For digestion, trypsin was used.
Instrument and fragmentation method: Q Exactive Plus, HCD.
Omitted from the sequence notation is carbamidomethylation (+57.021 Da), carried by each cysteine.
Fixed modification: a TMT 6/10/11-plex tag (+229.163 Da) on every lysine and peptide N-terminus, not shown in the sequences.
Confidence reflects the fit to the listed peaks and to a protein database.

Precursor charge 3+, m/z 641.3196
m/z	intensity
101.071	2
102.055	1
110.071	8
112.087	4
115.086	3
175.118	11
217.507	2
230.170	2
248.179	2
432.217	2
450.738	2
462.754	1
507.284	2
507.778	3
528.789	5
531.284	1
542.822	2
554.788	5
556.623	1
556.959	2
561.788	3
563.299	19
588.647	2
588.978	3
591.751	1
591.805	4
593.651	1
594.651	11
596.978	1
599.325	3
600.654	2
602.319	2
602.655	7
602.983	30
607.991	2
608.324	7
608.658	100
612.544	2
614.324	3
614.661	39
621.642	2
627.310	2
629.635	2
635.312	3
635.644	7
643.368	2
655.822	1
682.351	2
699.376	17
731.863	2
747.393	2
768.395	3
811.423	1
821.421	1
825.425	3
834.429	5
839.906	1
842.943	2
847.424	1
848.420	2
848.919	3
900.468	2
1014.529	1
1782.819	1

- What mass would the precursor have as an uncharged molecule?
  It is 1920.937 Da, since (m/z − 1.00728) × 3 gives that value.

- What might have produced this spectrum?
  GRAEQERS[+79.9663]PAVQER, 99%

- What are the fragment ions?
  175.118 y1
432.217 y3
531.284 y4
602.319 y5
699.376 y6
643.368 b4
900.468 b6
450.738 b6^2+
528.789 b7^2+
682.351 y6-NH3
768.395 y7-H3PO4
462.754 y8-H3PO4^2+
655.822 y11-H3PO4^2+
563.299 b8-H3PO4^2+
825.425 b13-H3PO4^2+
608.658 precursor-H3PO4^3+
635.312 precursor-H2O^3+
635.644 precursor-NH3^3+
101.071 immonium Q
102.055 immonium E
112.087 immonium R-NH3
230.170 tag ion

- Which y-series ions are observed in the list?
  y1, y3, y4, y5 and y6.

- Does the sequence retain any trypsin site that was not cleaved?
  Yes, 2: after R2 and R7.

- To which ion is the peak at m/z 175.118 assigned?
  The ion y1 accounts for m/z 175.118: the last residue (R), charge 1+.

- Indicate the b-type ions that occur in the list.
  b4, b6 and b7.